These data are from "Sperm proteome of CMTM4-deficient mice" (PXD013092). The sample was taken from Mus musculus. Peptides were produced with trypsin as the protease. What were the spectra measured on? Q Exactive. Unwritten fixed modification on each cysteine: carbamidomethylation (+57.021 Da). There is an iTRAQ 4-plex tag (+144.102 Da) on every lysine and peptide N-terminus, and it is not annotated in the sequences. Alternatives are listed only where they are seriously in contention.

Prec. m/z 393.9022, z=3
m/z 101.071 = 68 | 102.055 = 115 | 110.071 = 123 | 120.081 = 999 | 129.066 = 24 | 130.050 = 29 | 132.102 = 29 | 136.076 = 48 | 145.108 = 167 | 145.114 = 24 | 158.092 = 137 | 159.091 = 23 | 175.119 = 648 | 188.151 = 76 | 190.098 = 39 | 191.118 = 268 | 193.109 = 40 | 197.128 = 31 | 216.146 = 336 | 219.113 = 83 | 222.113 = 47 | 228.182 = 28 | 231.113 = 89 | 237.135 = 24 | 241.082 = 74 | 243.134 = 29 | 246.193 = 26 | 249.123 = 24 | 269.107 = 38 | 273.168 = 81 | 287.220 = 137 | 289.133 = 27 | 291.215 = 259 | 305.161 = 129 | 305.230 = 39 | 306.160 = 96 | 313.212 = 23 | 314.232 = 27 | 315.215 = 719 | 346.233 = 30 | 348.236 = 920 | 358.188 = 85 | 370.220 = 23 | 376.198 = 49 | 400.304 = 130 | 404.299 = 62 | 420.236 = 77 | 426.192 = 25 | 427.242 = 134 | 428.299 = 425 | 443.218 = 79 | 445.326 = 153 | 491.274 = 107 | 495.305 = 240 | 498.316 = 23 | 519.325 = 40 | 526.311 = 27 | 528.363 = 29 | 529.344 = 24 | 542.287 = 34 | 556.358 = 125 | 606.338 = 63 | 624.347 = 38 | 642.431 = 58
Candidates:
* AVLQEFGK | 0.99
Calculated mass: 1178.6903 Da
Bond coverage: 7 of 7
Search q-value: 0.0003
Matched peaks: 101.071 -> imm. Q; 102.055 -> imm. E; 120.081 -> imm. F; 145.108 -> intact tag; 188.151 -> a1; 216.146 -> b1; 287.220 -> a2; 291.215 -> y1; 315.215 -> b2; 348.236 -> y2; 400.304 -> a3; 428.299 -> b3; 495.305 -> y3; 528.363 -> a4; 556.358 -> b4; 606.338 -> y4-H2O; 624.347 -> y4